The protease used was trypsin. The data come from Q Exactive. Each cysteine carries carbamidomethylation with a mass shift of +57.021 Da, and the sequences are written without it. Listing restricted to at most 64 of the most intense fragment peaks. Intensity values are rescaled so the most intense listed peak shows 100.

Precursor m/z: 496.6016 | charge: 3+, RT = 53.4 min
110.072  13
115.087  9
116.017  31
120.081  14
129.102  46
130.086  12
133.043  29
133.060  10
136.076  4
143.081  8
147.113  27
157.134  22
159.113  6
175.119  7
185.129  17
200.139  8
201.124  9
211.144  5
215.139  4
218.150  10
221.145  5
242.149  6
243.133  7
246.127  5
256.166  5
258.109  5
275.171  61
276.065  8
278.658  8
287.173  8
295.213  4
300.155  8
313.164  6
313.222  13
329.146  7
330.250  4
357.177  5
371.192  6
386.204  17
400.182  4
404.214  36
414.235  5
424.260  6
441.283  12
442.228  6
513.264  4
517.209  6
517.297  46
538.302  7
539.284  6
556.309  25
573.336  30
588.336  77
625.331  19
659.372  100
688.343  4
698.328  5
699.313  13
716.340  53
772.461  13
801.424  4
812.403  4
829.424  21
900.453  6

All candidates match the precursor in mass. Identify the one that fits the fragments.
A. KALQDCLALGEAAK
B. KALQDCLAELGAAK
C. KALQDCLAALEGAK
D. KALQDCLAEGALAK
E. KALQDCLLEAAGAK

Answer: C (KALQDCLAALEGAK).

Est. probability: 0.99
Interpreted peaks:
- 115.087: int(AA-CO)
- 129.102: y1-H2O
- 130.086: y1-NH3
- 133.043: imm(C(cam))
- 143.081: int(AA)
- 147.113: y1
- 157.134: int(AL-CO)
- 185.129: int(AL)
- 200.139: b2
- 201.124: y2-NH3
- 215.139: int(LE-CO)
- 218.150: y2
- 221.145: b4++
- 242.149: int(LQ)
- 243.133: int(LE)
- 256.166: int(LAA)
- 258.109: int(EGA)
- 275.171: y3
- 276.065: int(DC)
- 278.658: b5++
- 295.213: b3-H2O
- 300.155: int(LEG)
- 313.222: b3
- 357.177: int(LQD)
- 371.192: int(ALEG)
- 386.204: y4-H2O
- 404.214: y4
- 424.260: b4-NH3
- 441.283: b4
- 517.209: int(LQDC)
- 517.297: y5
- 538.302: b5-H2O
- 539.284: b5-NH3
- 556.309: b5
- 588.336: y6
- 659.372: y7
- 688.343: a6
- 698.328: b6-H2O
- 699.313: b6-NH3
- 716.340: b6
- 772.461: y8
- 801.424: a7
- 812.403: b7-NH3
- 829.424: b7
- 900.453: b8